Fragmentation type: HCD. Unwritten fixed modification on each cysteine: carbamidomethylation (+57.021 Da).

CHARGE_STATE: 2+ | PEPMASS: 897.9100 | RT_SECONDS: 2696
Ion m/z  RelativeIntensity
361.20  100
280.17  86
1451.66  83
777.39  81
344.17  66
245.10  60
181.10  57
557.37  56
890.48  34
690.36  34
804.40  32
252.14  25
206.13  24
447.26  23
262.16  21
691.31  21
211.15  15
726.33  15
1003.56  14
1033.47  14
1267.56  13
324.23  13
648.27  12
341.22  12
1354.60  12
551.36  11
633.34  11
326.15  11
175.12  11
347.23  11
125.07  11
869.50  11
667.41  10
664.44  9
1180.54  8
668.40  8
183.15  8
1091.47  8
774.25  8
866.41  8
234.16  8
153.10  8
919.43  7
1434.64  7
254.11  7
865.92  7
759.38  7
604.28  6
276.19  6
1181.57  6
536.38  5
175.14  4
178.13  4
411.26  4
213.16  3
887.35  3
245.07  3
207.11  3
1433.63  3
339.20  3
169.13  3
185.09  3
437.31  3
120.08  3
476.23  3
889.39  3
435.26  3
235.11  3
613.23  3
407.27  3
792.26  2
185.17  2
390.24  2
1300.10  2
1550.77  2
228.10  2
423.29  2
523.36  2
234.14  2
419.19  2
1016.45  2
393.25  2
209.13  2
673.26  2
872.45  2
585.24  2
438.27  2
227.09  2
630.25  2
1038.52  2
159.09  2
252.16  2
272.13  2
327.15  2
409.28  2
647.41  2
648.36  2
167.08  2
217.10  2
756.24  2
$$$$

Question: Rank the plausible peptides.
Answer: M[Oxidation]PVPSSFNDISQDWR (high)

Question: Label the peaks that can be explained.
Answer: 120.08 -> imm. F, 159.09 -> imm. W, 175.12 -> y(1), 181.10 -> b(2)-CH4SO, 217.10 -> a(2), 227.09 -> b(2)-H2O, 245.10 -> b(2), 254.11 -> internal PSS-H2O, 272.13 -> internal PSS, 280.17 -> b(3)-CH4SO, 326.15 -> b(3)-H2O, 344.17 -> b(3), 361.20 -> y(2), 419.19 -> internal PSSF, 476.23 -> y(3), 604.28 -> y(4), 648.27 -> internal PSSFND, 691.31 -> y(5), 726.33 -> y(12)²⁺, 804.40 -> y(6), 865.92 -> parent-CH4SO²⁺, 866.41 -> parent-CH4SO²⁺ isotope, 889.39 -> parent-NH3²⁺, 919.43 -> y(7), 1016.45 -> y(8)-NH3, 1033.47 -> y(8), 1180.54 -> y(9), 1267.56 -> y(10), 1354.60 -> y(11), 1433.63 -> y(12)-H2O, 1434.64 -> b(13), 1451.66 -> y(12)